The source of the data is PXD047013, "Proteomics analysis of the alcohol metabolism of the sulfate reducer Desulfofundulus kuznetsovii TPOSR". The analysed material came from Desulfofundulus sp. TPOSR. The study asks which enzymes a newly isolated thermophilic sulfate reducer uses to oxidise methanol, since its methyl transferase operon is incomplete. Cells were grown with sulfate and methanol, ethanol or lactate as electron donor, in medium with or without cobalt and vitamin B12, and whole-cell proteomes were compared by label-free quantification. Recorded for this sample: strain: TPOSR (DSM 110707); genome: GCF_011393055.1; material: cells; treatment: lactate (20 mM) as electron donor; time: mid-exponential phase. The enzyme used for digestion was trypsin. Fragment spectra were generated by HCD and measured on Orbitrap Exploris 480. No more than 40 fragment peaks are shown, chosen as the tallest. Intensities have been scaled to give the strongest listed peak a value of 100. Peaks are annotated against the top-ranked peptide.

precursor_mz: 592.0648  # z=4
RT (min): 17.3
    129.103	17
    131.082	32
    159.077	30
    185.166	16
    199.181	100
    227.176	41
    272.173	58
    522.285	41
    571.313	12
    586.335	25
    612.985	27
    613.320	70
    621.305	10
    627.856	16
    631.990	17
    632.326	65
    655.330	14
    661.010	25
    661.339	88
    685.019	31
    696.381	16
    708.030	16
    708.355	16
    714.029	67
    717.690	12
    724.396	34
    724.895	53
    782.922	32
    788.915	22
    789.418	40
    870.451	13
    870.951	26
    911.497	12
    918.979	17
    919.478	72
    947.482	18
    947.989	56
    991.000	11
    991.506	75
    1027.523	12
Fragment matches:
| m/z | ion |
|---|---|
| 272.173 | y2 |
| 586.335 | y5 |
| 724.396 | y13++ |
| 788.915 | y14++ |
| 870.451 | y15++ |
| 947.482 | y17++ |
| 631.990 | y17+++ |
| 991.000 | y18++ |
| 661.010 | y18+++ |
| 227.176 | b2 |
| 789.418 | b8 |
| 613.320 | b12++ |
| 918.979 | b18++ |
| 612.985 | b18+++ |
| 199.181 | a2 |
| 724.895 | y13++ 13C |
| 870.951 | y15++ 13C |
Call: ILSASGPYEGHLVRPSDGKEPR
Probability correct: 0.90
Mods: none
Explained intensity: 44%
Order not shown by the fragments: S3-A4, G6-P7, G10-L12, V13-D17, K19-E20, P21-R22